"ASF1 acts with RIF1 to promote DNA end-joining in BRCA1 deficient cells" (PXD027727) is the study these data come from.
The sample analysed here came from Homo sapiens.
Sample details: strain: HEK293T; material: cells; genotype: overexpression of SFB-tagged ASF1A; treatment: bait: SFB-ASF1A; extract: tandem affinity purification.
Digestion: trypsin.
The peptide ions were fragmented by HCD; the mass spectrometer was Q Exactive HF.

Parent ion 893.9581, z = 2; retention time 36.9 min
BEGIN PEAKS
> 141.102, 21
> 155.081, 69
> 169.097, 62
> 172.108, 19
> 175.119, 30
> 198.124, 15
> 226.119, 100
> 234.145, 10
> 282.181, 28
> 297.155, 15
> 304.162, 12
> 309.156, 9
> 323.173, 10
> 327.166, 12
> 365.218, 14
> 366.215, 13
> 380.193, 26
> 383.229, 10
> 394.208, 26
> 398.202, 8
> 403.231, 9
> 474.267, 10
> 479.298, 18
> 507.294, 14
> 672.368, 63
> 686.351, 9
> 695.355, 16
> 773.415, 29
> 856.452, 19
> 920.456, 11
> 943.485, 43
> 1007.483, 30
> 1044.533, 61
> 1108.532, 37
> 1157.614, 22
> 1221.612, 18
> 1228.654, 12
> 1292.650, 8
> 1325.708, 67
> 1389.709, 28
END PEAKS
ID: ATPGAPALTSM[Oxidation]TPTAVER [secure]
Theoretical neutral mass: 1785.8931 Da | Error: +4.8 ppm | Matched intensity: 91% | Cleavages seen: 13 of 17 | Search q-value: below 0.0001 | Protein: Protein HIRA (HIRA, P54198) | Order taken from the database: A1-G4, P13-T14
Ions assigned: 226.119 = internal PGA | 155.081 = b2-H2O | 1325.708 = y13-CH4SO | 672.368 = y6 | 169.097 = internal AP | 1044.533 = y10-CH4SO | 943.485 = y9-CH4SO | 1108.532 = y10 | 175.119 = y1 | 1007.483 = y9 | 773.415 = y7 | 282.181 = internal PAL | 1389.709 = y13 | 380.193 = b5-H2O | 394.208 = internal PGAPA | 1157.614 = y11-CH4SO | 141.102 = internal AP-CO | 856.452 = y8-CH4SO | 1221.612 = y11 | 695.355 = y13^2+ | 297.155 = internal GAPA | 507.294 = internal PGAPAL | 1228.654 = y12-CH4SO | 327.166 = b4 | 304.162 = y2 | 920.456 = y8 | 474.267 = y4 | 323.173 = internal PGAP | 383.229 = internal PALT | 403.231 = y3 | 309.156 = b4-H2O | 686.351 = y13-H2O^2+ | 398.202 = b5 | 1292.650 = y12